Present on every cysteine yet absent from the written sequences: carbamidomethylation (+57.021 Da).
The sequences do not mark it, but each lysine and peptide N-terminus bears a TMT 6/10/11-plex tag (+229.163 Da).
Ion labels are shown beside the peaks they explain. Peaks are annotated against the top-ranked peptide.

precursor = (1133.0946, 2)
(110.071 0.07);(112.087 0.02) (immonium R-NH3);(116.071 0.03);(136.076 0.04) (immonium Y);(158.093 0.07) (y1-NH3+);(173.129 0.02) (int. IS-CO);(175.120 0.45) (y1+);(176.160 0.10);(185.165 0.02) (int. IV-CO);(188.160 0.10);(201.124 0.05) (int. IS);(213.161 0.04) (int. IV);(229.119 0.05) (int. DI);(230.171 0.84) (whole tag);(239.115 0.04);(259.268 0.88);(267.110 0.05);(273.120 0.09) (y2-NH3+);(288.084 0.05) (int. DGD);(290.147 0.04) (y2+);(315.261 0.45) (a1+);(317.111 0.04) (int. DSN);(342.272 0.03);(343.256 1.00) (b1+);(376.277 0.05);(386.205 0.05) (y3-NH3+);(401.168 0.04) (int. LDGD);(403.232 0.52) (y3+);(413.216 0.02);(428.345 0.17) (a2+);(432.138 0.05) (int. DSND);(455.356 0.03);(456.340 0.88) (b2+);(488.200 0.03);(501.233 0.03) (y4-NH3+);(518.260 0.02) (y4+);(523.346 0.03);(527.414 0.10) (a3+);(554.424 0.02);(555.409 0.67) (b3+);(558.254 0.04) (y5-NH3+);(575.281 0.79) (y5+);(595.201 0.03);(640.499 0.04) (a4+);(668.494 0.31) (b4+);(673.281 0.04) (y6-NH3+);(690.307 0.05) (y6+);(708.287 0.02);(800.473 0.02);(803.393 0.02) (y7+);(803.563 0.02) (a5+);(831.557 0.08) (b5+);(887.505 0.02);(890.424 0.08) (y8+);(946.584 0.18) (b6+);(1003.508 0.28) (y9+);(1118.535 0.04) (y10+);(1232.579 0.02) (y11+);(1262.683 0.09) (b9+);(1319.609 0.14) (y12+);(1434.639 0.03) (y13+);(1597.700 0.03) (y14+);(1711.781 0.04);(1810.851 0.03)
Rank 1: LIVLYDSNDISLDGDLDR, probability 0.99
Modifications: only the fixed ones | Molecular formula: C96[13C]4H162N23[15N]O35 | Bonds covered: 17 of 17 | Residues the ladder does not order: none

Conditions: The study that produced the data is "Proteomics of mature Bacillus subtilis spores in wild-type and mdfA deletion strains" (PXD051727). Taxon: Bacillus subtilis PY79. The sample: strain: PY79; material: mature spores; extract: high pH reversed-phase peptide fraction; fraction: 3. The proteins underwent trypsin digestion. The spectra were recorded on Orbitrap Fusion.